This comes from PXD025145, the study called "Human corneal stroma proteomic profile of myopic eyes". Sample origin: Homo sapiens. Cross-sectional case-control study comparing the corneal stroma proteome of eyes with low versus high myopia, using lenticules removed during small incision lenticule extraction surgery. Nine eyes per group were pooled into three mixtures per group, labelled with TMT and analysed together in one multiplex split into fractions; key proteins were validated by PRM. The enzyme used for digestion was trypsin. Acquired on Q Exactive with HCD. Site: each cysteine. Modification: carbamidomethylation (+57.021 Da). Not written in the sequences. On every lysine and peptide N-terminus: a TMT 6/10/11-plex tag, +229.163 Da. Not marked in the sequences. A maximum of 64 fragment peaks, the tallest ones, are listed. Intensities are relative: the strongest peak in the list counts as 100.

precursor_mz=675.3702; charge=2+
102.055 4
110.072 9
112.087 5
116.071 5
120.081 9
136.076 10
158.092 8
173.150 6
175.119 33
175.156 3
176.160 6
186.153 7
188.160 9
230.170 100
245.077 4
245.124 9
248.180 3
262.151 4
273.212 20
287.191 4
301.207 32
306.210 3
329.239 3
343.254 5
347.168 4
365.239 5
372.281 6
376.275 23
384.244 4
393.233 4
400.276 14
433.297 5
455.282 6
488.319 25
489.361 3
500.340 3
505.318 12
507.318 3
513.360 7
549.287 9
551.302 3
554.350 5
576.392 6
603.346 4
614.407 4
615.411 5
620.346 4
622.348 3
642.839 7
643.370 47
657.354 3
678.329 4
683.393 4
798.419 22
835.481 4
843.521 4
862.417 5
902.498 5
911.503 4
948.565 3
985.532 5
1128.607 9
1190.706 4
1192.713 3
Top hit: AM(+15.99)AVEDIISR (0.99)
PTMs: oxidation on M2
Mass error: +2.6 ppm
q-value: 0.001
Protein match: Complement component C8 alpha chain (C8A, P07357)
Position in protein: 413-422
Species: Homo sapiens
Observed mass: 1348.726 Da
Peak annotations: 102.055 -> immonium E; 112.087 -> immonium R-NH3; 158.092 -> y1-NH3; 175.119 -> y1; 230.170 -> cleaved tag; 245.124 -> y2-NH3; 262.151 -> y2; 273.212 -> a1; 301.207 -> b1; 384.244 -> b2-CH4SO; 455.282 -> b3-CH4SO; 488.319 -> y4; 554.350 -> b4-CH4SO; 603.346 -> y5; 643.370 -> precursor-CH4SO++; 683.393 -> b5-CH4SO; 798.419 -> b6-CH4SO; 862.417 -> b6; 902.498 -> y8; 911.503 -> b7-CH4SO; 985.532 -> y9-CH4SO